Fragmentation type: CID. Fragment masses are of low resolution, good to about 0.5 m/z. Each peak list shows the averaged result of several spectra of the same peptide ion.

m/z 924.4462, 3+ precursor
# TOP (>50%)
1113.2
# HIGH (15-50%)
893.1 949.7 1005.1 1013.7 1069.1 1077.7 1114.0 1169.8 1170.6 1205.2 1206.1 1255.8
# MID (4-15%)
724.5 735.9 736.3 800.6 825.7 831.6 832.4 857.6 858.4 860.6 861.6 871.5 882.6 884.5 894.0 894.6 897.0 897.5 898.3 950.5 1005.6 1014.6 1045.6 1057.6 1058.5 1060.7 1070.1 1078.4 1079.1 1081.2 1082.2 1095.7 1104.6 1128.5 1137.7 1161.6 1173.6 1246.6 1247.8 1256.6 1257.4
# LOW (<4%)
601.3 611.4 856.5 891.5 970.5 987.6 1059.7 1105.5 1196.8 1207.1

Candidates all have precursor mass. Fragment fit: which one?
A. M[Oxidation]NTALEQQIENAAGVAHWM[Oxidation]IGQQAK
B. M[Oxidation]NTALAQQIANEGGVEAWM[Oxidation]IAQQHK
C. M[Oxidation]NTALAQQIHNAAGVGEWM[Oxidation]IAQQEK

Final answer: B, M[Oxidation]NTALAQQIANEGGVEAWM[Oxidation]IAQQHK.

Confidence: 99%
Fragment ions: y5 = 611.4, y6 = 724.5, y7 = 871.5, y8 = 1057.6, y9 = 1128.5, y13^2+ = 735.9, y15^2+ = 857.6, y16^2+ = 893.1, y17^2+ = 949.7, y18^2+ = 1013.7, y19^2+ = 1077.7, y20^2+ = 1113.2, y21^2+ = 1169.8, y22^2+ = 1205.2, y23^2+ = 1255.8, b9 = 987.6, b10 = 1058.5, b20^2+ = 1081.2, b6-NH3 = 601.3, b9-NH3 = 970.5, b10 isotope = 1059.7